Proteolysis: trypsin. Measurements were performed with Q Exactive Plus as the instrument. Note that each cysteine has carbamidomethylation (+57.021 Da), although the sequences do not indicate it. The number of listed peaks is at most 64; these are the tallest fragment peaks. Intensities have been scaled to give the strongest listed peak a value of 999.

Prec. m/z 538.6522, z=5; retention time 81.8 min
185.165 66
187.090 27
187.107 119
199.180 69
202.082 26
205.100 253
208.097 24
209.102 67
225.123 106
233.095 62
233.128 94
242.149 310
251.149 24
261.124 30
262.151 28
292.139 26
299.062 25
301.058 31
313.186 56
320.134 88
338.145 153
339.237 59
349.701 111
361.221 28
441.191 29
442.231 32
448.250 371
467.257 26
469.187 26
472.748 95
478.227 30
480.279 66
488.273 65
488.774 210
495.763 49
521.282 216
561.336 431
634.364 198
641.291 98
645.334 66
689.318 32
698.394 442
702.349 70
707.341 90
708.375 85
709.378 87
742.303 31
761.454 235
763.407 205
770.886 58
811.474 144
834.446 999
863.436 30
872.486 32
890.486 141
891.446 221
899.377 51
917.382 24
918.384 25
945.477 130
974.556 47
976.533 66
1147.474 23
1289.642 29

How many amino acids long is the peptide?
Length: 23 residues.

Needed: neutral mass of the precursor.
Neutral mass = 5 × (m/z − 1.00728) = 2688.225 Da.

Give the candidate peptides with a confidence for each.
TMEAHPYSTMHNSNNYLHLSVSR
Posterior probability: 0.99

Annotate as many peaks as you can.
y2 = 262.151 | y3 = 361.221 | y4 = 448.250 | y5 = 561.336 | y6 = 698.394 | y6^2 = 349.701 | y7 = 811.474 | y8 = 974.556 | y11 = 1289.642 | y11^2 = 645.334 | y12^2 = 702.349 | y13^2 = 770.886 | y18^3 = 707.341 | b2 = 233.095 | b8 = 917.382 | b8-18 = 899.377 | a2 = 205.100 | internal-EAH-18 = 320.134 | internal-EAH = 338.145 | internal-MEAH = 469.187 | b8 13C = 918.384

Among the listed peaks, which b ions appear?
b2 and b8.

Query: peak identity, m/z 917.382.
m/z 917.382 represents b8, namely the first 8 residues (TMEAHPYS), charge 1+.

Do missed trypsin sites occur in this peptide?
Zero.